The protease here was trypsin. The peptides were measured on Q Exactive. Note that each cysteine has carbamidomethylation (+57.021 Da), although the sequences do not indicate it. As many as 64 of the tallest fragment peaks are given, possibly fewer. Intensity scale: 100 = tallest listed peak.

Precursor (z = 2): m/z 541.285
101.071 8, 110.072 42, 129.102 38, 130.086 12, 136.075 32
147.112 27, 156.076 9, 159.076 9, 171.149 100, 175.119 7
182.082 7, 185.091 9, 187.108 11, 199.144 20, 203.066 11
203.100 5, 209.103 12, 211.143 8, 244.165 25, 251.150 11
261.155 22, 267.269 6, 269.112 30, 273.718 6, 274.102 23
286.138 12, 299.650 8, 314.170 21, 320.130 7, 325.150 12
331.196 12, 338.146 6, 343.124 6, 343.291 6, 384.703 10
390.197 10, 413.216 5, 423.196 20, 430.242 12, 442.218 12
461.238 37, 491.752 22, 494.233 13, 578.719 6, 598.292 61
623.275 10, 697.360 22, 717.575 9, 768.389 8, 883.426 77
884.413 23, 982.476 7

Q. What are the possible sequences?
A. VVDAVHAEGGK, 0.99

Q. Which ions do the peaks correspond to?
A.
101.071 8 unknown, 110.072 42 imm H, 129.102 38 y1-H2O, 130.086 12 y1-NH3, 136.075 32 unknown
147.112 27 y1, 156.076 9 unknown, 159.076 9 unknown, 171.149 100 a2, 175.119 7 unknown
182.082 7 unknown, 185.091 9 unknown, 187.108 11 y2-NH3, 199.144 20 b2, 203.066 11 unknown
203.100 5 unknown, 209.103 12 HA internal, 211.143 8 unknown, 244.165 25 unknown, 251.150 11 unknown
261.155 22 y3, 267.269 6 unknown, 269.112 30 unknown, 273.718 6 unknown, 274.102 23 unknown
286.138 12 VDA internal, 299.650 8 y6²⁺, 314.170 21 b3, 320.130 7 unknown, 325.150 12 unknown
331.196 12 unknown, 338.146 6 HAE internal, 343.124 6 unknown, 343.291 6 unknown, 384.703 10 y8²⁺
390.197 10 y4, 413.216 5 unknown, 423.196 20 DAVH internal, 430.242 12 unknown, 442.218 12 y9²⁺
461.238 37 y5, 491.752 22 y10²⁺, 494.233 13 unknown, 578.719 6 unknown, 598.292 61 y6
623.275 10 unknown, 697.360 22 y7, 717.575 9 unknown, 768.389 8 y8, 883.426 77 y9
884.413 23 unknown, 982.476 7 unknown

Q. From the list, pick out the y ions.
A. y1, y3, y4, y5, y6, y7, y8, y9 and y10.

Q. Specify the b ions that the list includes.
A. b2 and b3.

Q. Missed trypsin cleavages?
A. None present.

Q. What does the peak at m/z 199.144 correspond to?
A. m/z 199.144 is due to b2, that is, the first 2 residues (VV), charge 1+.